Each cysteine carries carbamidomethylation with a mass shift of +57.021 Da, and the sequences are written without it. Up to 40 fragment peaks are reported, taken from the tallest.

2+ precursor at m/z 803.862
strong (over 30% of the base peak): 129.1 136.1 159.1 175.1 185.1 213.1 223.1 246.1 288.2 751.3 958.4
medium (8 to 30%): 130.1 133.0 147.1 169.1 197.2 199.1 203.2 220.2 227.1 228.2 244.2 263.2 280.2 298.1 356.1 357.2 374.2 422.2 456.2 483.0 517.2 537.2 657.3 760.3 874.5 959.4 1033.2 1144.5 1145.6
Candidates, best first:
- SYPDWGSNYYQVK [0.98]
Modified residues: none; Chemical formula: C75H99N17O23; Theoretical neutral mass: 1605.7100 Da; Backbone bonds with an ion: 7 of 12; Species: Homo sapiens; Precursor neutral mass: 1605.709 Da; Order taken from the database: Y2-D4, G6-Y9
Ion assignments: y1-H2O 129.1 | Imm-Y 136.1 | y1 147.1 | Imm-W 159.1 | a2 223.1 | y2 246.1 | y3-H2O 356.1 | y3-NH3 357.2 | y3 374.2 | y4 537.2 | y12-H2O 2+ 751.3 | y12 2+ 760.3 | y8 958.4 | y8 isotope 959.4 | y9 1144.5 | y9 isotope 1145.6

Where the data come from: Origin (species): Homo sapiens. Cells lysed in T-PER with sonication, FASP trypsin digestion, high-pH reversed-phase tip fractionation into six fractions; nanoLC C18 80-min gradient on Orbitrap Fusion Lumos, DDA with HCD and ion-trap MS2. Recorded for this sample: run type: fraction series; strain: HCCLM3; material: cultured cells; health: hepatocellular carcinoma; medium: DMEM with 10% fetal bovine serum; extract: whole-cell lysate tryptic peptides, high-pH reversed-phase fractionated; fraction: 4. Proteolysis was carried out with trypsin. Fragmentation: HCD. The fragment scans are low resolution (about ±0.5 m/z).